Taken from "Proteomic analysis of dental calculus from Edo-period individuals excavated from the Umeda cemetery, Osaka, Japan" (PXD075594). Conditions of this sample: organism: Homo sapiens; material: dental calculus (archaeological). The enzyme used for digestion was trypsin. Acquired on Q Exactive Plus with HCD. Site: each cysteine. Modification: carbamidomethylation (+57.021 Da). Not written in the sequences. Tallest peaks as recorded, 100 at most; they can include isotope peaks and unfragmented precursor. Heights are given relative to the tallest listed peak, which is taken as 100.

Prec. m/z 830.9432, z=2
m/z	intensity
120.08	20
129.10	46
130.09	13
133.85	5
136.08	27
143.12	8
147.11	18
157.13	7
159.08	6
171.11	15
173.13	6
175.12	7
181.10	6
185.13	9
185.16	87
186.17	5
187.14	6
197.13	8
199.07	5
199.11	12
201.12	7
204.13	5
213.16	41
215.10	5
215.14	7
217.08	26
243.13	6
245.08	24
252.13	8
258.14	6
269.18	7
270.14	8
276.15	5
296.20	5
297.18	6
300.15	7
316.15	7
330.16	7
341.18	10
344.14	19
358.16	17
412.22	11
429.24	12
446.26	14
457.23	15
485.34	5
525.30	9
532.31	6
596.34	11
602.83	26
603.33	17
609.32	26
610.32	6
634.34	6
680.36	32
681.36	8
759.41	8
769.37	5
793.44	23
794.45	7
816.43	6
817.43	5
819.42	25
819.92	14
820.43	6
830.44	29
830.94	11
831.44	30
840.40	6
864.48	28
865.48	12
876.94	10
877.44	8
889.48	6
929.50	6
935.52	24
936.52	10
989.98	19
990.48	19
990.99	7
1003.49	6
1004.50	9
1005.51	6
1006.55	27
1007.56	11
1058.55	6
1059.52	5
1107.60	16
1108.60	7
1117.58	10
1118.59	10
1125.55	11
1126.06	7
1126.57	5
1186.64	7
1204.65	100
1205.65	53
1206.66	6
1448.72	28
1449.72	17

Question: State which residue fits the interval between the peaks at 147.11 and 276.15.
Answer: Taking the difference yields 129.04, in agreement with glutamate (E), residue mass 129.04.

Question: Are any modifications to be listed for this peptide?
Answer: Yes, it carries deamidation on N3.

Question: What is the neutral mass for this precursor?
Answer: (m/z − 1.00728) × 2 = 1659.872 Da.

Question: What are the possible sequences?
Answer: IVN[+0.9840]EPTAAALAYGLEK
Estimated confidence: 99%
Close rivals: none found

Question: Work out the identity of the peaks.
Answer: 129.10 [y1-H2O]; 130.09 [y1-NH3]; 136.08 [imm. Y]; 143.12 [int. GL-CO]; 147.11 [y1]; 157.13 [int. AL-CO]; 171.11 [int. GL]; 181.10 [int. PT-H2O]; 185.13 [int. AL]; 185.16 [a2]; 186.17 [a2 13C]; 199.11 [int. PT]; 213.16 [b2]; 215.10 [int. VN[+0.9840]]; 215.14 [int. LE-CO]; 217.08 [int. N[+0.9840]E-CO]; 243.13 [int. LE]; 245.08 [int. N[+0.9840]E]; 252.13 [int. PTA-H2O]; 258.14 [y2-H2O]; 270.14 [int. PTA]; 276.15 [y2]; 300.15 [int. GLE]; 341.18 [int. PTAA]; 344.14 [int. VN[+0.9840]E]; 412.22 [int. PTAAA]; 446.26 [y4]; 457.23 [b4]; 525.30 [int. PTAAAL]; 602.83 [y12^2]; 603.33 [y12^2 13C]; 609.32 [y5]; 610.32 [y5 13C]; 680.36 [y6]; 681.36 [y6 13C]; 793.44 [y7]; 794.45 [y7 13C]; 830.94 [precursor^2]; 864.48 [y8]; 865.48 [y8 13C]; 935.52 [y9]; 936.52 [y9 13C]; 1006.55 [y10]; 1007.56 [y10 13C]; 1107.60 [y11]; 1108.60 [y11 13C]; 1186.64 [y12-H2O]; 1204.65 [y12]; 1205.65 [y12 13C]; 1206.66 [y12 13C2]; 1448.72 [y14]; 1449.72 [y14 13C]

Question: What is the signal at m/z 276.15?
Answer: At m/z 276.15: y2, corresponding to the last 2 residues (EK), charge 1+.